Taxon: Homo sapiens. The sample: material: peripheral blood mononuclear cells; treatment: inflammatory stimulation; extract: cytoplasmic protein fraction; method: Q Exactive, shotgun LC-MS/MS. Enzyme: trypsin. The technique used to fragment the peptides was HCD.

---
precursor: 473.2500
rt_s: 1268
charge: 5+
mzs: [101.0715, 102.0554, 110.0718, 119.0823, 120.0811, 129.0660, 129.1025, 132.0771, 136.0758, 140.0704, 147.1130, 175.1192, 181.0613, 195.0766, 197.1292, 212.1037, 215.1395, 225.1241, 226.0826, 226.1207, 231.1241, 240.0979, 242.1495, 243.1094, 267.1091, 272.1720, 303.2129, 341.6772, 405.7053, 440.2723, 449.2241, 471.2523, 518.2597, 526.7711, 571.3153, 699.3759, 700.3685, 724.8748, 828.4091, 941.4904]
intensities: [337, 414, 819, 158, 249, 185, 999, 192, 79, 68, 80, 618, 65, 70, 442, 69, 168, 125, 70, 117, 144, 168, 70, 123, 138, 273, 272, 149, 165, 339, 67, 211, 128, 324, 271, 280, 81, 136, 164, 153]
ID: NQTQLSNKHELQLEQMHKR
How sure: 0.90
Modifications: none; Molecular formula: C98H164N34O32S; Calculated mass: 2361.1972 Da; Matched intensity: 57%; Backbone bonds with an ion: 9 of 18; Stretches of unproven order: N1-Q2, T3-K8, H9-Q12
Explained peaks: y1 175.12; y2 303.21; y3 440.27; y4 571.32; y5 699.38; y6 828.41; y7 941.49; y7++ 471.25; y11++ 724.87; b2 243.11; y5-NH3++ 341.68; y6-H2O++ 405.71; y8-NH3++ 526.77; b2-NH3 226.08; b8-NH3++ 449.22; int(QL) 242.15; int(HE) 267.11; imm(Q) 101.07; imm(E) 102.06; imm(H) 110.07